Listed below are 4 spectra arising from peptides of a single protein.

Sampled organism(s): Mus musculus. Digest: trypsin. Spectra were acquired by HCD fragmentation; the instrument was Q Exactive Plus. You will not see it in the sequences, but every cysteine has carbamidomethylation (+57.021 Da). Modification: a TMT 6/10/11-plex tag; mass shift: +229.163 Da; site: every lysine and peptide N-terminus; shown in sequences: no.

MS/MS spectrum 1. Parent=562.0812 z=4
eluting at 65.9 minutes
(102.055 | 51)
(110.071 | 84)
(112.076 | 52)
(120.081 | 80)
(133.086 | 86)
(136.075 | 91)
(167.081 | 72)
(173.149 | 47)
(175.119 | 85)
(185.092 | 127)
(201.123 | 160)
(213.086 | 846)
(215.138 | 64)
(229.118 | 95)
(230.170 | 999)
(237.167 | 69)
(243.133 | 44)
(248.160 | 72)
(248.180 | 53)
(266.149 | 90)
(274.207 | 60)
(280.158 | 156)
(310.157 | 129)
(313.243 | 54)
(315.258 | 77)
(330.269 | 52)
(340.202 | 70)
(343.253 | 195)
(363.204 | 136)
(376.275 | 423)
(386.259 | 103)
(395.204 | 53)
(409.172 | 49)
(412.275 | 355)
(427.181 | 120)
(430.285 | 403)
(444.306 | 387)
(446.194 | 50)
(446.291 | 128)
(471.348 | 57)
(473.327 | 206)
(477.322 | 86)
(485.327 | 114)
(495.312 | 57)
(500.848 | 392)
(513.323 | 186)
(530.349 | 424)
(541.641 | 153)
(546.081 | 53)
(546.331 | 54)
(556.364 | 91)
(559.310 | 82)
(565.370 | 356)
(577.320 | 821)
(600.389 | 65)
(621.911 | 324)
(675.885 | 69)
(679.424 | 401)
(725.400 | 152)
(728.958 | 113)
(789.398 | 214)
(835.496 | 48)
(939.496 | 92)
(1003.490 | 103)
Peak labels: 376.275 -> y1 | 473.327 -> y2 | 237.167 -> y2++ | 530.349 -> y3 | 444.306 -> y4++ | 500.848 -> y5++ | 565.370 -> y6++ | 621.911 -> y7++ | 679.424 -> y8++ | 728.958 -> y9++ | 343.253 -> b1 | 430.285 -> b2 | 577.320 -> b3 | 789.398 -> b5 | 1003.490 -> b7 | 513.323 -> y3-NH3 | 556.364 -> y6-H2O++ | 412.275 -> b2-H2O | 559.310 -> b3-H2O | 725.400 -> b5-CH4SO | 939.496 -> b7-CH4SO | 315.258 -> a1 | 546.081 -> precursor-CH4SO++++ | 185.092 -> internal PD-CO | 201.123 -> internal DL-CO | 213.086 -> internal PD | 215.138 -> internal LE-CO | 229.118 -> internal DL | 243.133 -> internal LE | 427.181 -> internal PDVD | 471.348 -> internal LK | 600.389 -> internal ELK | 102.055 -> Imm-E | 230.170 -> tag ion | 546.331 -> precursor-CH4SO++++ isotope
Matches:
1. ISM[+15.9949]PDVDLELKGPK [0.99]

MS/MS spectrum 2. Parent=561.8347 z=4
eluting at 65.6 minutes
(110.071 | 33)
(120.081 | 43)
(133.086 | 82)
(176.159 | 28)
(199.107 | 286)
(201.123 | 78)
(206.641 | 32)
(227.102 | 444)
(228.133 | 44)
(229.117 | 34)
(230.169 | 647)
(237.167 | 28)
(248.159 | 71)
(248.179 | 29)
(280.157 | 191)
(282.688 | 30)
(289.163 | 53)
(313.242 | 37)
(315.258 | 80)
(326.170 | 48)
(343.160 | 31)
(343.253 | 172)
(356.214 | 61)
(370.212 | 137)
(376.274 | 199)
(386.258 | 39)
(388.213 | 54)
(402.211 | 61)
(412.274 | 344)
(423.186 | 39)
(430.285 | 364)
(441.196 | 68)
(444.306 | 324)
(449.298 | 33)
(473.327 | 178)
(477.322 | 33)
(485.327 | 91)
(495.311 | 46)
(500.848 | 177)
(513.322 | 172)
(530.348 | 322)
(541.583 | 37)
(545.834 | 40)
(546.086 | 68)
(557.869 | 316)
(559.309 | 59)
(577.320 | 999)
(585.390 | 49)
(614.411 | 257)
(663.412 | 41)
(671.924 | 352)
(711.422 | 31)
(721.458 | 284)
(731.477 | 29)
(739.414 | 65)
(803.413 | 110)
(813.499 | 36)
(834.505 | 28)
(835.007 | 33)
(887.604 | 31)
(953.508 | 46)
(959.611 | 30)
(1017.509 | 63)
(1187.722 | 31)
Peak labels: 376.274 -> y1 | 473.327 -> y2 | 237.167 -> y2++ | 530.348 -> y3 | 887.604 -> y4 | 444.306 -> y4++ | 500.848 -> y5++ | 557.869 -> y6++ | 614.411 -> y7++ | 671.924 -> y8++ | 721.458 -> y9++ | 834.505 -> y11++ | 343.253 -> b1 | 430.285 -> b2 | 577.320 -> b3 | 803.413 -> b5 | 1017.509 -> b7 | 513.322 -> y3-NH3 | 663.412 -> y8-NH3++ | 412.274 -> b2-H2O | 559.309 -> b3-H2O | 739.414 -> b5-CH4SO | 953.508 -> b7-CH4SO | 315.258 -> a1 | 545.834 -> precursor-CH4SO++++ | 199.107 -> internal PE-CO | 201.123 -> internal EV-CO | 227.102 -> internal PE | 228.133 -> internal LN | 229.117 -> internal EV | 326.170 -> internal PEV | 343.160 -> internal DLN | 441.196 -> internal PEVD | 585.390 -> internal NLK | 230.169 -> tag ion | 546.086 -> precursor-CH4SO++++ isotope | 835.007 -> y11++ isotope
Matches:
1. ISM[+15.9949]PEVDLNLKGPK [0.99]

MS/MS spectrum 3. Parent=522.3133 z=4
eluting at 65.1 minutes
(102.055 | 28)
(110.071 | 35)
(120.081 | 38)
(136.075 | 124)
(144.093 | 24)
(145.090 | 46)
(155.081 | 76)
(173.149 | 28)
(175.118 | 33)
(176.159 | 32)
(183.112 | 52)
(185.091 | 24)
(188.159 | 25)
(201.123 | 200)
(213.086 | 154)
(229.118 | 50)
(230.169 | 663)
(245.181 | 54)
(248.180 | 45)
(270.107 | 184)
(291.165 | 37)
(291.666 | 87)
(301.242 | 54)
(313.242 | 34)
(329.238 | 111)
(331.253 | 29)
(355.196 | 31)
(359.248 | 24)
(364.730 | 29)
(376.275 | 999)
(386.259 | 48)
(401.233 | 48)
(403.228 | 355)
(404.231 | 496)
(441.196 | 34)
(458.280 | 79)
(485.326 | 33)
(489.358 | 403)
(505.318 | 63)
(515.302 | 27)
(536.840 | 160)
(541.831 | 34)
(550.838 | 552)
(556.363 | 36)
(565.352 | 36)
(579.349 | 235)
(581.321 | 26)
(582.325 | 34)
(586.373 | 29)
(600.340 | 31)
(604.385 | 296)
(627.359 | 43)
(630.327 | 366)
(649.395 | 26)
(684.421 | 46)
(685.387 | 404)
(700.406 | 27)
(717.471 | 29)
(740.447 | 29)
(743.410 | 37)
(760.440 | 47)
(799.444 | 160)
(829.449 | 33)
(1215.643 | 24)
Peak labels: 376.275 -> y1 | 489.358 -> y2 | 245.181 -> y2++ | 604.385 -> y3 | 717.471 -> y4 | 329.238 -> b1 | 458.280 -> b2 | 515.302 -> b3 | 630.327 -> b4 | 743.410 -> b5 | 550.838 -> b6++ | 579.349 -> b7++ | 685.387 -> b9++ | 799.444 -> b11++ | 359.248 -> y1-NH3 | 586.373 -> y3-H2O | 541.831 -> b6-H2O++ | 301.242 -> a1 | 155.081 -> internal GP | 185.091 -> internal PD-CO | 201.123 -> internal DL-CO | 213.086 -> internal PD | 229.118 -> internal DL | 270.107 -> internal GPD | 441.196 -> internal PDID | 102.055 -> Imm-E | 230.169 -> tag ion
Matches:
1. VEGDLKGPDIDIK [0.99]

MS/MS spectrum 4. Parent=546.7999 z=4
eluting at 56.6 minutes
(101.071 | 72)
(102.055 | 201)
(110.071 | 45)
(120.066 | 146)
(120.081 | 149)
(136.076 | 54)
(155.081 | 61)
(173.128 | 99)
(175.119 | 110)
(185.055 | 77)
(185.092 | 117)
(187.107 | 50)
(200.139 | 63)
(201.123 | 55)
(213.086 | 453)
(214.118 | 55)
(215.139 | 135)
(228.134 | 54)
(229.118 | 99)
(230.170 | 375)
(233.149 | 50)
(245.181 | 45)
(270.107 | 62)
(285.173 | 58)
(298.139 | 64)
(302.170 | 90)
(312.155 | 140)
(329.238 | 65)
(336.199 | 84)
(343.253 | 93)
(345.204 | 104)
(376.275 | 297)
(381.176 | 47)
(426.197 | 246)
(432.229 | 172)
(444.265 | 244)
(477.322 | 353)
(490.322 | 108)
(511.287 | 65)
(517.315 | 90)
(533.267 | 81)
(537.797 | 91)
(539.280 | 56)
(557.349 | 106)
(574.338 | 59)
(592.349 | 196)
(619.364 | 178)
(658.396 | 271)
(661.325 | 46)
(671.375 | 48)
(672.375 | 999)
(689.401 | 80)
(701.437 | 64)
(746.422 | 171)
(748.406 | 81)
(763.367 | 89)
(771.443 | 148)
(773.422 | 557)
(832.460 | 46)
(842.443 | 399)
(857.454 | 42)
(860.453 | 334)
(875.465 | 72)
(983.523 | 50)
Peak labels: 376.275 -> y1 | 477.322 -> y2 | 592.349 -> y3 | 689.401 -> y4 | 345.204 -> y4++ | 746.422 -> y5 | 875.465 -> y6 | 329.238 -> b1 | 444.265 -> b2 | 557.349 -> b3 | 672.375 -> b4 | 771.443 -> b5 | 983.523 -> b7 | 574.338 -> y3-H2O | 336.199 -> y4-H2O++ | 857.454 -> y6-H2O | 270.107 -> internal GPD | 312.155 -> internal DVP | 426.197 -> internal PDVN | 539.280 -> internal PDVNI | 102.055 -> Imm-E | 230.170 -> tag ion
Matches:
1. VDIDVPDVNIEGPDTK [0.99]

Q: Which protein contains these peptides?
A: AHNAK nucleoprotein (Ahnak, E9Q616).